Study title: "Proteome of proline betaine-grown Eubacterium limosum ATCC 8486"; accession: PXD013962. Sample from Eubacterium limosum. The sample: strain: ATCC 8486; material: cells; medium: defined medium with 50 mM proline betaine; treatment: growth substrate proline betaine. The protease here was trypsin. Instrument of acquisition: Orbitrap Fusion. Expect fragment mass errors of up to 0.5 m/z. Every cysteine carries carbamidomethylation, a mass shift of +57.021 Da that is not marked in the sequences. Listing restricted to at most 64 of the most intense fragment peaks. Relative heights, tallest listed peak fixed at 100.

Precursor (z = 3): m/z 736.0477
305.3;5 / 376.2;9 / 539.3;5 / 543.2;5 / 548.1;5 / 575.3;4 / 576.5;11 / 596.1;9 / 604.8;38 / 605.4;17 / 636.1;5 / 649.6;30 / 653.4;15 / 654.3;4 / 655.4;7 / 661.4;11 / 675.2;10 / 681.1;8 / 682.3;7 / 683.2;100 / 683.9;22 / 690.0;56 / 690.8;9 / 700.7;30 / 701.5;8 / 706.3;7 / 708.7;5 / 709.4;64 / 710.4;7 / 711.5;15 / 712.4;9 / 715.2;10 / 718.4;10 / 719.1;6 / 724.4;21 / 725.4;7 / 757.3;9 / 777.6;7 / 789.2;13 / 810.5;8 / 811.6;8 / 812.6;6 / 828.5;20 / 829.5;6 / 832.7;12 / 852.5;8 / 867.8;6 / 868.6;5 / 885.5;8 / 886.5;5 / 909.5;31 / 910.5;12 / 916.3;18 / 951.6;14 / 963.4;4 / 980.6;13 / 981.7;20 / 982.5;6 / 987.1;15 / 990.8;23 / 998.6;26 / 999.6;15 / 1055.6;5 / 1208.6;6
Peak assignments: 305.3 [y3], 376.2 [y4], 539.3 [y5], 543.2 [b5], 576.5 [y12²⁺], 604.8 [y13²⁺], 649.6 [b14²⁺], 653.4 [y6], 654.3 [y6 M+1], 661.4 [y14²⁺], 690.0 [y15²⁺], 706.3 [y7-H2O], 711.5 [b7-H2O], 724.4 [y7], 725.4 [y7 M+1], 777.6 [b17²⁺], 789.2 [y17²⁺], 810.5 [b8-H2O], 828.5 [b8], 829.5 [b8 M+1], 832.7 [y18²⁺], 852.5 [y8], 885.5 [b9], 886.5 [b9 M+1], 909.5 [y9], 910.5 [y9 M+1], 916.3 [b19²⁺], 951.6 [b20²⁺], 963.4 [y10-NH3], 980.6 [b10-H2O or y10], 987.1 [b21²⁺], 990.8 [y21²⁺], 998.6 [b10], 999.6 [b10 M+1], 1055.6 [b11]
Proposed peptide: IINMASVVGIGGNAGQANYAASK (confidence 99%)
Modified residues: none; Formula: C94H156N28O31S; Error: +0.0 ppm; Matched intensity: 55%; Bonds covered: 15 of 22